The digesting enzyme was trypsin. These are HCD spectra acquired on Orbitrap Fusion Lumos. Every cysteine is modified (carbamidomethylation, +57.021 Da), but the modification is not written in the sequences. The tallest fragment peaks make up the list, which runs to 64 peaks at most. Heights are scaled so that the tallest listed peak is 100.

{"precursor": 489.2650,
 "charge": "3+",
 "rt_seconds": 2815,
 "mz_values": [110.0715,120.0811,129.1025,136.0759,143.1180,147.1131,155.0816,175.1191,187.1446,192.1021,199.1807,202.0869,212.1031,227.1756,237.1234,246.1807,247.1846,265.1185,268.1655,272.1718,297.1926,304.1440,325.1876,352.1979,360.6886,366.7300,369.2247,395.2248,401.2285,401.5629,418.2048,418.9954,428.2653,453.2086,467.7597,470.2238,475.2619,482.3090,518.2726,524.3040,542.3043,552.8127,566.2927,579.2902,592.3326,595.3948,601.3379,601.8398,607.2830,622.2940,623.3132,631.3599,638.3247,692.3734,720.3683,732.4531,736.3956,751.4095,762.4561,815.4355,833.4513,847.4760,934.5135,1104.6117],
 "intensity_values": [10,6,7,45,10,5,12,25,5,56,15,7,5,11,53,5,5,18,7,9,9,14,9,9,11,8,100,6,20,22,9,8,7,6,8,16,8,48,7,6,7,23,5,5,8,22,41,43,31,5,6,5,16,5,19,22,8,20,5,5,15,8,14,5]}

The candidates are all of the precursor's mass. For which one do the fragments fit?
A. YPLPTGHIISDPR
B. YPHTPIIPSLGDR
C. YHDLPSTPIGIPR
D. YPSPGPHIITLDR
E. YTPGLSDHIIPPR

Candidate E. Ion matches (b and y): 2 for A, 1 for B, 2 for C, 1 for D and 15 for E.

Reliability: secure, 99%
Ions assigned: 110.07 (imm H) | 136.08 (imm Y) | 155.08 (int(PG)) | 175.12 (y1) | 199.18 (int(II-28)) | 227.18 (int(II)) | 237.12 (a2) | 265.12 (b2) | 268.17 (int(PGL)) | 272.17 (y2) | 352.20 (y3-17) | 366.73 (y6^2) | 369.22 (y3) | 401.23 (y11^3) | 401.56 (y11^3+i) | 453.21 (int(LSDH)) | 467.76 (y8^2) | 470.22 (int(PGLSD)) | 482.31 (y4) | 524.30 (y9^2) | 552.81 (y10^2) | 592.33 (y11-18^2) | 595.39 (y5) | 601.34 (y11^2) | 601.84 (y11^2+i) | 607.28 (int(PGLSDH)) | 732.45 (y6) | 847.48 (y7) | 934.51 (y8) | 1104.61 (y10)